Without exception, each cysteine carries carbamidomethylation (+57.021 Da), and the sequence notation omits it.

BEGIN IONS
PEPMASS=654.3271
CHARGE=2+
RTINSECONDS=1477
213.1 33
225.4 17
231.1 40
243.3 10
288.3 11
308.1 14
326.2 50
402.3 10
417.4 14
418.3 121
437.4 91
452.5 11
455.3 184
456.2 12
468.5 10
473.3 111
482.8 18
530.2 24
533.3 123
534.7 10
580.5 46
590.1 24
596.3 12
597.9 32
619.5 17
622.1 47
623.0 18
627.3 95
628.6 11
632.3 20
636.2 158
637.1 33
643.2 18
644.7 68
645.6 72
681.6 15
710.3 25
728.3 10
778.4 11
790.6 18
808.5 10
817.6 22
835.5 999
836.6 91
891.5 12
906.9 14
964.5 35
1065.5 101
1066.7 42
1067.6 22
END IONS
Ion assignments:
mz,ion
288.3,y2
580.5,y4
835.5,y7
418.3,y7^2
964.5,y8
1065.5,y9
533.3,y9^2
590.1,y10^2
473.3,b4
627.3,b6
326.2,b3-H2O
455.3,b4-H2O
710.3,b7-H2O
645.6,prec-H2O^2
456.2,b4-H2O iso1
836.6,y7 iso1
1066.7,y9 iso1
Sequences that fit:
  EITEPGTYEIR - almost certain, 99%
Modified residues: none; Molecular formula: C57H90N14O21; Theoretical neutral mass: 1306.6405 Da; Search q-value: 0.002; Order not shown by the fragments: P5-G6, Y8-E9, I10-R11

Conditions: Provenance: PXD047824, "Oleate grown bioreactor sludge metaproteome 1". Experimental condition: organism: bioreactor sludge microbial community; material: anaerobic bioreactor sludge; treatment: oleate (C18:1); medium: oleate; extract: SDS-PAGE gel fraction, trypsin digest; method: nanoLC-MS/MS, LTQ-Orbitrap. The proteins were cleaved with trypsin. Method used for fragmentation: CID. Fragment masses are of low resolution, good to about 0.5 m/z.